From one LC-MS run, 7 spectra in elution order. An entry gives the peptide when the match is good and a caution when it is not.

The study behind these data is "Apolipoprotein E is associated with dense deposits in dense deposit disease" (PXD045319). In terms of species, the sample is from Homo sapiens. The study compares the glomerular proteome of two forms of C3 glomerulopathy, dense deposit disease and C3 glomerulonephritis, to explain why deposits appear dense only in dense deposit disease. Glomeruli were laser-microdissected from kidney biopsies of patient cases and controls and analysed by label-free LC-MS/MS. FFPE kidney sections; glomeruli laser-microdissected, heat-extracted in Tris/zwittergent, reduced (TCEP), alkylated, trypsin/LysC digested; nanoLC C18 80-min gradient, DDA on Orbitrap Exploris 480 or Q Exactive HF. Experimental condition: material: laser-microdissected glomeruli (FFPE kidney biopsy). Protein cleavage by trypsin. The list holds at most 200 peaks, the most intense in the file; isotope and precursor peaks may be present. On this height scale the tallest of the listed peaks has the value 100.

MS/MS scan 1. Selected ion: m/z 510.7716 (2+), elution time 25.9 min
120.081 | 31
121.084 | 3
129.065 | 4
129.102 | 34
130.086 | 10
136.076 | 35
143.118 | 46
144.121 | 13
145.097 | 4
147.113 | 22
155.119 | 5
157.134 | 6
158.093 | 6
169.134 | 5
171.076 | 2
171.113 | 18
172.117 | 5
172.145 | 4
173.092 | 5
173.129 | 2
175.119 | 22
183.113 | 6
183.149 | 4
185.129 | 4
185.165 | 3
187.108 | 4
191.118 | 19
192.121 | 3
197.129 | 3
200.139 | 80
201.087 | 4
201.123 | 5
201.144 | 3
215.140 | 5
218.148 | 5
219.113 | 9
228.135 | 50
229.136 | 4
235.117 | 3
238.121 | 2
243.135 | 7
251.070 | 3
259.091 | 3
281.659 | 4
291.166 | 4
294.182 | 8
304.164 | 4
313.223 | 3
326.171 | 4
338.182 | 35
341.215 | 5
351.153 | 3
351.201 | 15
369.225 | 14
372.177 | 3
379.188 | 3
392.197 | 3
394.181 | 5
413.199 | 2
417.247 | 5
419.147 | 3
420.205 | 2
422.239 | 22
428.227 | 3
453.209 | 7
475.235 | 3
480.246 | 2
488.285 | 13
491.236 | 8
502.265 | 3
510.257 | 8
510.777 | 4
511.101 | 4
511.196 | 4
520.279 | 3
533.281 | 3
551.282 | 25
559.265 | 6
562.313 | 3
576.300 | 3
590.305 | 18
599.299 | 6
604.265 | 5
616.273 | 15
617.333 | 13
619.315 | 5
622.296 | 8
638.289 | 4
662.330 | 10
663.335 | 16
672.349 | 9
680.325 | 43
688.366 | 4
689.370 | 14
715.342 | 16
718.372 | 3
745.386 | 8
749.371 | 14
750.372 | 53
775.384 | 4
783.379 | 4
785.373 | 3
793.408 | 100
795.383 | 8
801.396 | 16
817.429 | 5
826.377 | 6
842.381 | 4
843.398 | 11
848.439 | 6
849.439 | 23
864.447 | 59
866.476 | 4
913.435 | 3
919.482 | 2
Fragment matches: y1 +K at 147.113 | y2 +F at 294.182 | y3 +G at 351.201 | y4 +A at 422.239 | y5 +E at 551.282 | y6 +E at 680.325 | y7 +L at 793.408 | y8 +A at 864.447 | b2 +K[Formyl]A at 228.135 | b3 +L at 341.215 | b5 +EE at 599.299 | y1-NH3 at 130.086 | a1 at 129.102 | a2 at 200.139 | a3 at 313.223 | int. AG at 129.065 | int. AL-CO at 157.134 | int. EA-CO at 173.092 | int. AL at 185.129 | int. EA at 201.087 | int. LE-CO at 215.140 | int. LE at 243.135 | int. EE at 259.091 | int. LEE at 372.177 | immonium F at 120.081 | immonium F 13C at 121.084 | a2 13C at 201.144 | b2 13C at 229.136
Peptide call: K[Formyl]ALEEAGFK
Confidence: good
Close rivals: none
Formula: C46H73N11O15; Precursor error: -0.1 ppm

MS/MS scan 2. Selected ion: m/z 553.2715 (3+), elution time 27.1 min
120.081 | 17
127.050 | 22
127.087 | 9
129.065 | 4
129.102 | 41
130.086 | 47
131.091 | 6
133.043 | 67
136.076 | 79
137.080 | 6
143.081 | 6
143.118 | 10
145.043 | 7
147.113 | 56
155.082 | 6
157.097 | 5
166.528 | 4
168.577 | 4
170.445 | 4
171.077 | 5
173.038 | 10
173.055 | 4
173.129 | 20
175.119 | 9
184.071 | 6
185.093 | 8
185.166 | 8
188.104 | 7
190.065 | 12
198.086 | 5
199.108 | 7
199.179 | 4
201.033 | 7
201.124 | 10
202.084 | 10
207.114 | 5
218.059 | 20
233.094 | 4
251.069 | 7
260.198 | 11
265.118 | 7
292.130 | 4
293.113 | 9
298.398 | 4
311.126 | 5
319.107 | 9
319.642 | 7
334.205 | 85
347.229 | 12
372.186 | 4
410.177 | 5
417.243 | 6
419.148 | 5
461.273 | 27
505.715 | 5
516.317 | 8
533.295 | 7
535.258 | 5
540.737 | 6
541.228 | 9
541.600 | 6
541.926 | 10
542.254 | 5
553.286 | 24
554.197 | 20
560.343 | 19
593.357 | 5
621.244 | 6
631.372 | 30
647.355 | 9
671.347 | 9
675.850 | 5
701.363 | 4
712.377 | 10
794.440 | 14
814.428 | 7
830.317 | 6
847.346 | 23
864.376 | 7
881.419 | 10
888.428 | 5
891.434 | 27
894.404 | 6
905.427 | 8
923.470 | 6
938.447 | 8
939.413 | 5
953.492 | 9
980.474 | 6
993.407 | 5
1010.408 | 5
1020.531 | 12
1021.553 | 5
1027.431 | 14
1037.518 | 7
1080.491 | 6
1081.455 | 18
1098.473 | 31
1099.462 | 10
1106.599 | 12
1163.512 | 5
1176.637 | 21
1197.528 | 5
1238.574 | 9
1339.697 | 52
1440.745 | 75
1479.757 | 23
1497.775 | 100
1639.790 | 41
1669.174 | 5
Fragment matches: y1 +K at 147.113 | y2 +I at 260.198 | y3 +S at 347.229 | y4 +N at 461.273 | y5 +V at 560.343 | y6 +A at 631.372 | y7 +Y at 794.440 | y8 +E at 923.470 | y9 +P at 1020.531 | y10 +R at 1176.637 | y11 +Y at 1339.697 | y12 +T at 1440.745 | y13 +G at 1497.775 | b2 +C[Carbamidomethyl]G at 218.059 | b3 +T at 319.107 | b5++ +YR at 319.642 | b7 +PE at 864.376 | b8 +Y at 1027.431 | b9 +A at 1098.473 | b10 +V at 1197.528 | y1-H2O at 129.102 | y1-NH3 at 130.086 | y12-NH3++ at 712.377 | y13-H2O at 1479.757 | b5-NH3 at 621.244 | b5-NH3++ at 311.126 | b7-NH3 at 847.346 | b8-NH3 at 1010.408 | b8-NH3++ at 505.715 | b9-NH3 at 1081.455 | b9-H2O++ at 540.737 | b9-NH3++ at 541.228 | a1 at 133.043 | a2 at 190.065 | int. SI-CO at 173.129 | int. NS-H2O at 184.071 | int. SI at 201.124 | int. NS at 202.084 | int. TY at 265.118 | int. EY at 293.113 | int. AVNS at 372.186 | immonium Y at 136.076 | y1-NH3 13C at 131.091 | immonium Y 13C at 137.080
Peptide call: C[Carbamidomethyl]GTYRPEYAVNSIK
Confidence: firm
Close rivals: none
Formula: C72H112N20O23S; Precursor error: -0.2 ppm

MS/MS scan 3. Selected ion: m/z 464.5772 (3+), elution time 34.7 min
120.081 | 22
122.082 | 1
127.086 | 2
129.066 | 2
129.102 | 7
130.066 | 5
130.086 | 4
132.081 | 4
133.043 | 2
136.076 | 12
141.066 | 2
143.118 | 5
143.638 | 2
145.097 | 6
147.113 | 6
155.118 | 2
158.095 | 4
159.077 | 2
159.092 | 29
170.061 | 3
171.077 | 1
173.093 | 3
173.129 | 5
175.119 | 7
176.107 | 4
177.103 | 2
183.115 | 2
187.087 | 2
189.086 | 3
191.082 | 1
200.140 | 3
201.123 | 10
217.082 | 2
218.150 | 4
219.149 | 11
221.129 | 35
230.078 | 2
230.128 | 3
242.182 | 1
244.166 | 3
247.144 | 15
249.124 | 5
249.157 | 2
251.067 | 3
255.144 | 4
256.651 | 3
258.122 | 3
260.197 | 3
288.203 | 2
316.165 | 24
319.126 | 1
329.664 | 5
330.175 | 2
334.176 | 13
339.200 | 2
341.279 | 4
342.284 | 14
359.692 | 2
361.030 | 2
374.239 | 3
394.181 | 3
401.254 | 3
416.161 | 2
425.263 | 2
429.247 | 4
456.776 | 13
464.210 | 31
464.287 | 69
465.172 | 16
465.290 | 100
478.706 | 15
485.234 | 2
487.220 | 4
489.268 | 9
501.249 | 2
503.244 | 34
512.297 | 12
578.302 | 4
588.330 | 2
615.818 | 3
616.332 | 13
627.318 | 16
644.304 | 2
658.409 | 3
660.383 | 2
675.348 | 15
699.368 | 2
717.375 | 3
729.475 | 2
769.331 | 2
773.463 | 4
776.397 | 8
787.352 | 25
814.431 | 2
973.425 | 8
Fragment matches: no ion series assigned
Peptide call: not identified

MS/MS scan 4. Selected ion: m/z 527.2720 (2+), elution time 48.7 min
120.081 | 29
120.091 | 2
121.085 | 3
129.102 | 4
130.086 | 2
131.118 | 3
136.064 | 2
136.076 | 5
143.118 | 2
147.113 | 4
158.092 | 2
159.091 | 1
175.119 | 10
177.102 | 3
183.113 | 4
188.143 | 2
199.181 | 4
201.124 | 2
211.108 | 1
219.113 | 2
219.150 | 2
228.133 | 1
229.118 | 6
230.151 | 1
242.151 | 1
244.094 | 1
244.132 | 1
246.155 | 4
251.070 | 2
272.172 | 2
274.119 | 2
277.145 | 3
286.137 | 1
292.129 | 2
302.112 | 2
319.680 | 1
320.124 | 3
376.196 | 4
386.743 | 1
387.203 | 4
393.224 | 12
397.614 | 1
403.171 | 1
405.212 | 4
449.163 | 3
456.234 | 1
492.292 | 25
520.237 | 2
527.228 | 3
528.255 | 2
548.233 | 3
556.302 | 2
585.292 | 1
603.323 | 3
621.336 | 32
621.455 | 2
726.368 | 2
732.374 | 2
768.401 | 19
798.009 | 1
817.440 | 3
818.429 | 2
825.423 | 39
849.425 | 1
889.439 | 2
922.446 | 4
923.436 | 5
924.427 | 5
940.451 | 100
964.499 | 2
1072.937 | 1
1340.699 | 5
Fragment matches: y1 +R at 175.119 | y2 +A at 246.155 | y3 +F at 393.224 | y4 +V at 492.292 | y5 +E at 621.336 | y6 +F at 768.401 | y7 +G at 825.423 | y8 +N[Deamidated] at 940.451 | b2 +LN[Deamidated] at 229.118 | b3 +G at 286.137 | y1-NH3 at 158.092 | y3-NH3 at 376.196 | y5-H2O at 603.323 | y8-H2O at 922.446 | b2-H2O at 211.108 | a2 at 201.124 | int. FA at 219.113 | int. N[Deamidated]GF at 320.124 | int. N[Deamidated]GFE at 449.163 | immonium F at 120.081 | immonium F 13C at 121.085
Peptide call: LN[Deamidated]GFEVFAR
Confidence: firm
Close rivals: none
Formula: C49H72N12O14; Precursor error: +0.3 ppm

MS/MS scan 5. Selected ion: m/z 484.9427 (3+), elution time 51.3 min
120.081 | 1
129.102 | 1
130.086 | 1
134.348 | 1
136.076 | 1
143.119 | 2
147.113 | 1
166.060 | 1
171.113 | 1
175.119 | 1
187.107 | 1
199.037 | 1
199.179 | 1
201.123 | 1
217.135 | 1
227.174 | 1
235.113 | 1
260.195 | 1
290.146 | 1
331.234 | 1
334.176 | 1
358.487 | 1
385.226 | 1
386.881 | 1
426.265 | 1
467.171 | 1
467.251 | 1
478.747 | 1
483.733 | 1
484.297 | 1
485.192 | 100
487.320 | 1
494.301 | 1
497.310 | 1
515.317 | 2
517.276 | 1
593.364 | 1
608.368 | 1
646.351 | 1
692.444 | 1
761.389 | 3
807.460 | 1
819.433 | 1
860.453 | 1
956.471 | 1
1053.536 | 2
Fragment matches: y1 +K at 147.113 | y2 +L at 260.195 | y3 +A at 331.234 | y4 +Y at 494.301 | y5 +V at 593.364 | y7 +DV at 807.460 | b5 at 515.317 | b6 +M at 646.351 | b7 +D at 761.389 | b8 +V at 860.453 | y1-H2O at 129.102 | y1-NH3 at 130.086 | b4-H2O at 426.265 | b5-H2O at 497.310 | a5 at 487.320 | int. TV at 201.123 | int. VYA at 334.176 | immonium Y at 136.076
Peptide call: K[Methyl]TVTAMDVVYALK
Confidence: good
Close rivals: none
Formula: C66H113N15O19S; Precursor error: +0.3 ppm

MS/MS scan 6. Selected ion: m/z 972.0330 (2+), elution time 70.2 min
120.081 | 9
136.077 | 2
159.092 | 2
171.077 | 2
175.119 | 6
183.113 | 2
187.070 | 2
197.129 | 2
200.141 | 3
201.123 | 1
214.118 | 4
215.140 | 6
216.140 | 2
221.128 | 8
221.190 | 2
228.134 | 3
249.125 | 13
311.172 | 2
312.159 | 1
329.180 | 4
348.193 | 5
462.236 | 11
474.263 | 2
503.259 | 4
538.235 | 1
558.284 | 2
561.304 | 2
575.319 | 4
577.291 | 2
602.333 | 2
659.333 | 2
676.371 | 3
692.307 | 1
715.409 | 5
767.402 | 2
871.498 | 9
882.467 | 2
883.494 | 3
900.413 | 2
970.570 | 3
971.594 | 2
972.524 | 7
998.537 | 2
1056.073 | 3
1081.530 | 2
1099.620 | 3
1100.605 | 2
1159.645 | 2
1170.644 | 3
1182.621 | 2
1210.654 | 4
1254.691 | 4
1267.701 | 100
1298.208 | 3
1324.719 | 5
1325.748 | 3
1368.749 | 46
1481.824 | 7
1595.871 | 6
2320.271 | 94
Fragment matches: y1 +R at 175.119 | y4 +GK[Formyl]D at 503.259 | y5 +V at 602.333 | y6 +L at 715.409 | y8 +GV at 871.498 | y10 +EV at 1099.620 | y11 +A at 1170.644 | y12 +P at 1267.701 | y13 +T at 1368.749 | y14 +I at 1481.824 | y15 +N at 1595.871 | b2 +TF at 249.125 | b3 +V at 348.193 | b4 +N at 462.236 | b5 +I at 575.319 | b6 +T at 676.371 | b5-NH3 at 558.284 | b6-NH3 at 659.333 | b12-H2O at 1210.654 | b13-NH3 at 1324.719 | a2 at 221.128 | int. IT-H2O at 197.129 | int. NI-CO at 200.141 | int. VN at 214.118 | int. IT at 215.140 | int. NI at 228.134 | int. NIT-H2O at 311.172 | int. NIT at 329.180 | immonium F at 120.081
Peptide call: TFVNITPAEVGVLVGK[Formyl]DR
Confidence: good
Close rivals: none
Formula: C87H143N23O27; Precursor error: -0.5 ppm

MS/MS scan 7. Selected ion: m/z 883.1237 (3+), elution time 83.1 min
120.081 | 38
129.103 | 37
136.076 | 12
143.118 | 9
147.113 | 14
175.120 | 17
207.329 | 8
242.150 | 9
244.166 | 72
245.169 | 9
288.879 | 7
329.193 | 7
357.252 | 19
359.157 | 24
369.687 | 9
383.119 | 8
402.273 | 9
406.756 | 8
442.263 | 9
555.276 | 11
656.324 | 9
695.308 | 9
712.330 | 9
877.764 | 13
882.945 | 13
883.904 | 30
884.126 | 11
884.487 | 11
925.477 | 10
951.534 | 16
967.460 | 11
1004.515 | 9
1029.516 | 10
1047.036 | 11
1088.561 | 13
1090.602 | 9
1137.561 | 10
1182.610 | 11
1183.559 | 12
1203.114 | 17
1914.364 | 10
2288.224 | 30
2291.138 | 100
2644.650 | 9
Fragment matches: y1 +K at 147.113 | y2 +P at 244.166 | y3 +I at 357.252 | y9 at 1090.602 | y18++ at 1047.036 | b3 +KDD at 359.157 | b5 +PV at 555.276 | b6 +T at 656.324 | b19++ at 1088.561 | b20 +D at 2291.138 | y1-H2O at 129.103 | b20-NH3++ at 1137.561 | immonium F at 120.081 | immonium Y at 136.076 | y2 13C at 245.169
Peptide call: KDDPVTNLNNAFEVAEK[Methyl]YLDIPK
Confidence: speculative
Close rivals: KDDPVTNLNNAFEVAE[Methyl]KYLDIPK - speculative
Too few site-determining ions to place the modification firmly.